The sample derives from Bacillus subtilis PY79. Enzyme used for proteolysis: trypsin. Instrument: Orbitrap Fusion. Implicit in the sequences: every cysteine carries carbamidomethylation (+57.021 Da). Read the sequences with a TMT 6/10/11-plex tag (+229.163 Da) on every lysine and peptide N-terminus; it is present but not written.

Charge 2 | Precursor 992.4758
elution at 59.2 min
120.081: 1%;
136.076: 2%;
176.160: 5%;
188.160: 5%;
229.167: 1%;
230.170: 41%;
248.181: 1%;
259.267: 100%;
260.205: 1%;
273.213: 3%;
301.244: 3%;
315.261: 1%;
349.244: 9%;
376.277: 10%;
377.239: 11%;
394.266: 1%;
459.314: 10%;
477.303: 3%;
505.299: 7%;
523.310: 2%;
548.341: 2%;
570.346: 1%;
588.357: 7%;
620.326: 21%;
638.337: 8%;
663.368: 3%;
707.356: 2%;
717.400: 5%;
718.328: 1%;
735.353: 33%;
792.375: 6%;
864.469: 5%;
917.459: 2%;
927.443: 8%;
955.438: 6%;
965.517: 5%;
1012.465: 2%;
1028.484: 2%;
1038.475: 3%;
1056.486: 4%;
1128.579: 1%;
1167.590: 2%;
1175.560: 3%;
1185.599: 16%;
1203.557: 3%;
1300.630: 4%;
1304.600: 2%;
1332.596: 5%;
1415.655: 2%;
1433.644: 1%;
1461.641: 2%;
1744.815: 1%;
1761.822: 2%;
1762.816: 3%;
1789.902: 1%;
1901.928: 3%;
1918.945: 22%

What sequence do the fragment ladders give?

The 2+ precursor ion, m/z 992.4758, has neutral mass 1982.937 Da.

The b-ion series, read from the N-terminus, with a start of 1.007 (one proton):
b1 377.239: +376.232 = F with the terminal +229.16
b2 505.299: +128.060 = Q
b3 620.326: +115.027 = D
b4 735.353: +115.027 = possibly D
b5 792.375: +57.022 = G
b6 955.438: +163.063 = Y
b7 1056.486: +101.048 = T
b8 1203.557: +147.071 = F
b9 1332.596: +129.039 = E
b10 1461.641: +129.045 = E
MH+ less water exceeds the last b ion by 504.29, corresponding to a gap consistent with K(+229.16) + M(+15.99)

Together the steps give FQD<gap 115.027>GYTFEE<gap 504.29>, with each open stretch written as its mass.

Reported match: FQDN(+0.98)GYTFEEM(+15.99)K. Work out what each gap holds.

115.027: N(+0.98), 115.027 by calculation
504.29: M(+15.99)K(+229.16), 504.293 by calculation
Its calculated mass is 1982.934 Da, and the precursor gives 1982.937.

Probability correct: 99%
Peak identities: imm(F) 120.081 | imm(Y) 136.076 | intact tag 230.170 | a1 349.244 | y1 376.277 | b1 377.239 | y2-CH4SO 459.314 | a2 477.303 | b2 505.299 | y2 523.310 | y3-CH4SO 588.357 | b3 620.326 | a4 707.356 | y4-CH4SO 717.400 | b4-NH3 718.328 | b4 735.353 | b5 792.375 | y5-CH4SO 864.469 | a6 927.443 | b6 955.438 | y6-CH4SO 965.517 | a7 1028.484 | b7-H2O 1038.475 | b7 1056.486 | y7-CH4SO 1128.579 | y7-NH3 1175.560 | y8-CH4SO 1185.599 | b8 1203.557 | y9-CH4SO 1300.630 | a9 1304.600 | b9 1332.596 | y10-CH4SO 1415.655 | a10 1433.644 | b10 1461.641